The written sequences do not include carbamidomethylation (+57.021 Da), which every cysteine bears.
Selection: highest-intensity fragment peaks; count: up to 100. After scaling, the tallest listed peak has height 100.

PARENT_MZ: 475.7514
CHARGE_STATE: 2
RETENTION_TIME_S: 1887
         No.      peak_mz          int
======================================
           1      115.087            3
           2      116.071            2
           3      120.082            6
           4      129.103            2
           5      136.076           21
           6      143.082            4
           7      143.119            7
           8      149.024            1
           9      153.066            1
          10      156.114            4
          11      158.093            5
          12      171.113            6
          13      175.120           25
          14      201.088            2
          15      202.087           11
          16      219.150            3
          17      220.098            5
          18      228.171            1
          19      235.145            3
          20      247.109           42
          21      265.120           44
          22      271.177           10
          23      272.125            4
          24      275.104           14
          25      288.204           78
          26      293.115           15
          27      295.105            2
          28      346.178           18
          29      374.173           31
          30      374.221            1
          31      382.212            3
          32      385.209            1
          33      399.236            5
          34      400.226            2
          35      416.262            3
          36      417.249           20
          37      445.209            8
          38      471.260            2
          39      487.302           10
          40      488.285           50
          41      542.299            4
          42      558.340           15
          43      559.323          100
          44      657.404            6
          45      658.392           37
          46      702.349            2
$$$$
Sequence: EYVAAQ[Deamidated]LR
Probability: 0.99
Alternative assignments: none
Modifications: deamidation on Q6; Elemental formula: C42H67N11O14; Calculated monoisotopic mass: 949.4869 Da; Intensity explained: 78%; Protein match: Scaffold attachment factor B2 (SAFB2, Q14151); Species: Homo sapiens; Measured neutral mass: 949.488 Da; Residues the ladder does not order: E1-Y2
Assigned peaks:
y(1)	175.120
y(2)	288.204
y(3)	417.249
y(4)	488.285
y(5)	559.323
y(6)	658.392
b(2)	293.115
y(1)-NH3	158.093
y(2)-NH3	271.177
y(3)-H2O	399.236
y(3)-NH3	400.226
y(4)-NH3	471.260
y(5)-NH3	542.299
b(2)-H2O	275.104
b(3)-H2O	374.173
b(4)-H2O	445.209
a(2)	265.120
int. AA-CO	115.087
int. AA	143.082
int. VA-CO	143.119
int. VA	171.113
int. AQ[Deamidated]	201.088
int. AAQ[Deamidated]	272.125
int. AAQ[Deamidated]L	385.209
Imm-Y	136.076

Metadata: Sample species: Homo sapiens. Proteolysis: trypsin. Fragmentation was done with HCD.